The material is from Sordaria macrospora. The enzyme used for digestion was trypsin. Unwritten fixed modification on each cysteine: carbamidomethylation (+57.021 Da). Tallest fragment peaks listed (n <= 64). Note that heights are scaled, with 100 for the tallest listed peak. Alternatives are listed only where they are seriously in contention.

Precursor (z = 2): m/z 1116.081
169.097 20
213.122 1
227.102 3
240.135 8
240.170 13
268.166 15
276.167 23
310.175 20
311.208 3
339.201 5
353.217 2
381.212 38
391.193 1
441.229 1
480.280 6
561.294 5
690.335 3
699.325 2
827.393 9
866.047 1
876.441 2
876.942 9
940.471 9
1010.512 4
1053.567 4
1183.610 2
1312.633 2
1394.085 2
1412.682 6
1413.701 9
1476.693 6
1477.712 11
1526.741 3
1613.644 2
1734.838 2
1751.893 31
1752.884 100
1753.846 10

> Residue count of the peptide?
20 residues long.

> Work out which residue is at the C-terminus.
It is arginine (R).

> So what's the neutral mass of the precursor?
By the relation M = (m/z − 1.00728) × 2, M is 2230.147 Da.

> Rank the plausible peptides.
#1 (+42.01)-VAPAVPEITEEILHEAVDTR, 99%

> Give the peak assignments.
- 169.097: internal AP
- 213.122: b2
- 227.102: internal PE
- 240.135: internal APA
- 268.166: internal PAV
- 276.167: y2
- 310.175: b3
- 339.201: internal APAV
- 353.217: a4
- 381.212: b4
- 391.193: y3
- 441.229: internal PEIT
- 480.280: b5
- 561.294: y5
- 690.335: y6
- 827.393: y7
- 876.441: y15++
- 940.471: y8
- 1053.567: y9
- 1412.682: y12
- 1734.838: y15-NH3
- 1751.893: y15

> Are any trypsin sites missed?
Missed cleavages: none.

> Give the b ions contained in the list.
b2, b3, b4 and b5.

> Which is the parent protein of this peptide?
Uncharacterized protein (SMACR_01089, A0A8S8ZFK4), residues 2 to 21.

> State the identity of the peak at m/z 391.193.
m/z 391.193 is assigned as y3, that is, the last 3 residues (DTR), charge 1+.